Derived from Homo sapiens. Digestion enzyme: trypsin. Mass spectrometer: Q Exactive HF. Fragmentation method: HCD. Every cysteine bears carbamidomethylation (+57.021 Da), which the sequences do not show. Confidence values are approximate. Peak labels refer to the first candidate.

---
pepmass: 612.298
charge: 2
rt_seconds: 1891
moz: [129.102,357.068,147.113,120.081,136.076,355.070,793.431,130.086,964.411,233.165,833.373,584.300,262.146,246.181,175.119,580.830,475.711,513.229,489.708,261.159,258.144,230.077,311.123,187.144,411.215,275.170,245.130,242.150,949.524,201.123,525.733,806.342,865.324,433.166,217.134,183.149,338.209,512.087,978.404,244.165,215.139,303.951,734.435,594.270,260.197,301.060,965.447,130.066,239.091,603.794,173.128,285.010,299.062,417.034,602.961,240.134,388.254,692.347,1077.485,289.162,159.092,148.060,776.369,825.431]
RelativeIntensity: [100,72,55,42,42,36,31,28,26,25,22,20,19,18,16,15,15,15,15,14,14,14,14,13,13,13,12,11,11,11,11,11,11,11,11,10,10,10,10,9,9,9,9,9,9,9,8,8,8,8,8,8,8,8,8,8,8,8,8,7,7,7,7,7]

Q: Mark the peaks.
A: y1 +K 147.113, y2 +V 246.181, y6 734.435, b3 +GGD 230.077, b8 865.324, b8^2+ 433.166, b9 +L 978.404, b9^2+ 489.708, b10 +V 1077.485, y1-H2O 129.102, y1-NH3 130.086

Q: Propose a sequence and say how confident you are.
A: GGDMEHTHLVK
Estimated confidence: very strong

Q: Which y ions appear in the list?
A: y1, y2 and y6.

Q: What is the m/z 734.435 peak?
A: The m/z 734.435 peak is y6, meaning the last 6 residues (HTHLVK), charge 1+.

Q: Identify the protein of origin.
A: Protein Red (IK, Q13123), residues 154 to 164.